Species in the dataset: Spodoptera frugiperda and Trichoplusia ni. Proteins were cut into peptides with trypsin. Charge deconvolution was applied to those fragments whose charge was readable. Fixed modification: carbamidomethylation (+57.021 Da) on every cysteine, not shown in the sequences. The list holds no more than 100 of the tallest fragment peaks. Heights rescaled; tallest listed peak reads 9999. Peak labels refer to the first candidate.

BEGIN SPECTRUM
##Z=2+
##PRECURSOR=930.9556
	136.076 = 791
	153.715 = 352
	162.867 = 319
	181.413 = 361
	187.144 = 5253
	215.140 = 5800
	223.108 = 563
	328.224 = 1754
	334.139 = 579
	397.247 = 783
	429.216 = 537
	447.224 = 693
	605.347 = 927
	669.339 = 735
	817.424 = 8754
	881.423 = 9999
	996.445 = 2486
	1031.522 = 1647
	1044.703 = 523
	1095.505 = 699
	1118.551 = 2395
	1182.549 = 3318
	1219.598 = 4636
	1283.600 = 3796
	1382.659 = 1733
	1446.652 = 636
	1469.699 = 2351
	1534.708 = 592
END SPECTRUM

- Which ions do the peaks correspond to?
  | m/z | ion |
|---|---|
| 669.339 | y5 |
| 881.423 | y7 +PD |
| 996.445 | y8 +D |
| 1095.505 | y9 +V |
| 1182.549 | y10 +S |
| 1283.600 | y11 +T |
| 1446.652 | y12 +Y |
| 215.140 | b2 +TL |
| 328.224 | b3 +L |
| 817.424 | y7-CH4SO |
| 1031.522 | y9-CH4SO |
| 1118.551 | y10-CH4SO |
| 1219.598 | y11-CH4SO |
| 1382.659 | y12-CH4SO |
| 1469.699 | y13-CH4SO |
| 397.247 | b4-H2O |
| 187.144 | a2 |
| 136.076 | imm Y |

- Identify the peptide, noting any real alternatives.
  TLLSYTSVDPDLM[Oxidation]SFR (99%)